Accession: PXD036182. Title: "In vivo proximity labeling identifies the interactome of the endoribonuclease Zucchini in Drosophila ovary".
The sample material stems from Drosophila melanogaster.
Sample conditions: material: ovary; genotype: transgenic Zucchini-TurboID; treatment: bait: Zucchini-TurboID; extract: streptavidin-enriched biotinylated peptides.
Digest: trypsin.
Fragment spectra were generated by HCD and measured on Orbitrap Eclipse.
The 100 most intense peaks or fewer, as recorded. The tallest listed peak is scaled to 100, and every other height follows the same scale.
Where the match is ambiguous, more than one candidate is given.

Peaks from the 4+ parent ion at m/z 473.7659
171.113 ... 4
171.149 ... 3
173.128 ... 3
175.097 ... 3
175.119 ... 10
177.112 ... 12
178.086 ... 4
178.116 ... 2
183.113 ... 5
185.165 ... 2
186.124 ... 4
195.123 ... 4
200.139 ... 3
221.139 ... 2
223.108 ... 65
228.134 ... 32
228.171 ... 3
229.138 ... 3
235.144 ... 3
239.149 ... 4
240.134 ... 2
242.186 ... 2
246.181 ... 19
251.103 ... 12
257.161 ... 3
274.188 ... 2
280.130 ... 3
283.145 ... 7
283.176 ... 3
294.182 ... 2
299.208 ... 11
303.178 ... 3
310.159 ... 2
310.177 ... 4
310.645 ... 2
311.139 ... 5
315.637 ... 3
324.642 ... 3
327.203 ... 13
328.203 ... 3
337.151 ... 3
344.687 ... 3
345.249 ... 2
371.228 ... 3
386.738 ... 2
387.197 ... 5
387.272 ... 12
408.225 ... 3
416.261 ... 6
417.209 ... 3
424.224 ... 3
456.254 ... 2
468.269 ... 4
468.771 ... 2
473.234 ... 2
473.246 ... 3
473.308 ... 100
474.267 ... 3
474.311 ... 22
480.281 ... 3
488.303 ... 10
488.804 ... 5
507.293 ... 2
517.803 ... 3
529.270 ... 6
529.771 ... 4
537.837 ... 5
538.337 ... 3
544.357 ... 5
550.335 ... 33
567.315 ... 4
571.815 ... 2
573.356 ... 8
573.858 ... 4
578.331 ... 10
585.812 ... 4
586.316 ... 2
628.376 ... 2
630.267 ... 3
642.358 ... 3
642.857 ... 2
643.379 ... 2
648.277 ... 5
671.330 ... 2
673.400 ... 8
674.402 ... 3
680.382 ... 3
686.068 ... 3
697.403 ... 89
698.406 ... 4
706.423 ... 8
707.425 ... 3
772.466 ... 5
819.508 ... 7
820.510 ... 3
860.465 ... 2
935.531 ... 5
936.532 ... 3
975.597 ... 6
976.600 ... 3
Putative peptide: DM[Oxidation]RQTVAVGVIKAVNFK
Conf.: 0.90
Modified residues: oxidation on M2; Chemical formula: C83H142N24O24S; Calculated mass: 1891.0350 Da; Matched intensity: 13%; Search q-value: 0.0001; Protein: Elongation factor 1-alpha 1 (eEF1alpha1, P08736); Precursor neutral mass: 1891.034 Da; Order not fixed by the main ion series: D1-T5, G9-V10, F16-K17
Explained peaks: y2 294.182 | b5-H2O^2 315.637 | b5^2 324.642 | y3 408.225 | y9^2 488.303 | y9^2 M+1 488.804 | y4 507.293 | y10^2 537.837 | y10^2 M+1 538.337 | y11^2 573.356 | y11^2 M+1 573.858 | y5 578.331 | b5-H2O 630.267 | b5 648.277 | y6 706.423 | y6 M+1 707.425 | y7 819.508 | y7 M+1 820.510 | y9 975.597 | y9 M+1 976.600